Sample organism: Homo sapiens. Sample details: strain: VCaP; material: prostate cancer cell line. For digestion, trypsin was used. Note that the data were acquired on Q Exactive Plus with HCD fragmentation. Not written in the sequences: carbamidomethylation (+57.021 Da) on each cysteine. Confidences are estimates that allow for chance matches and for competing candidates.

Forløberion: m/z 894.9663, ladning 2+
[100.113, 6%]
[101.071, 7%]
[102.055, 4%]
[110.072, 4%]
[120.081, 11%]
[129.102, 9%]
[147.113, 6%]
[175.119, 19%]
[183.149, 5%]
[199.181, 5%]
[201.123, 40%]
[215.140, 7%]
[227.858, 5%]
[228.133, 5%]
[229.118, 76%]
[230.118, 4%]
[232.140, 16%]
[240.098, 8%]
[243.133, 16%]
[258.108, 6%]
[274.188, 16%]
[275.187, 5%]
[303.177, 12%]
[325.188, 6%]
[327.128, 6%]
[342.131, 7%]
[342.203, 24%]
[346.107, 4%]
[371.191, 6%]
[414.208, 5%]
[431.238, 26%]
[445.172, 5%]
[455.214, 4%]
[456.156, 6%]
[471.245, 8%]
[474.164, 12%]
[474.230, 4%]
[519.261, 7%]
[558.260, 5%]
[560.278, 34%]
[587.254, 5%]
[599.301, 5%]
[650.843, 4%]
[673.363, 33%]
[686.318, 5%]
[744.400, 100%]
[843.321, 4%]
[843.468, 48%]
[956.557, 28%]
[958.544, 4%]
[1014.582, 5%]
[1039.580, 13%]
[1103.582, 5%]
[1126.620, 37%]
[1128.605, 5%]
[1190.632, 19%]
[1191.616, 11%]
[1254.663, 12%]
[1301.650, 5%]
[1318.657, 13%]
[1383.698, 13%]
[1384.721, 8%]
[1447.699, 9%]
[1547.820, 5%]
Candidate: DLIEQSM(ox)LVALEQAGR - 0.99
Intensity explained: 70% | Cleavages seen: 14 of 15 | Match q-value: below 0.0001 | From protein: OTU domain-containing protein 7B (OTUD7B, Q6GQQ9) | Protein positions: 154-169 | Organism: Homo sapiens | Order taken from the database: D1-L2
Assignments: 175.119 y1 | 232.140 y2 | 303.177 y3 | 431.238 y4 | 560.278 y5 | 673.363 y6 | 744.400 y7 | 843.468 y8 | 956.557 y9 | 1103.582 y10 | 1190.632 y11 | 229.118 b2 | 342.203 b3 | 471.245 b4 | 599.301 b5 | 414.208 y4-NH3 | 1126.620 y11-CH4SO | 1301.650 y12-NH3 | 650.843 y12-H2O²⁺ | 201.123 a2 | 215.140 int IE-CO | 240.098 int EQ-H2O | 243.133 int IE | 258.108 int EQ | 371.191 int IEQ | 101.071 Q immonium | 102.055 E immonium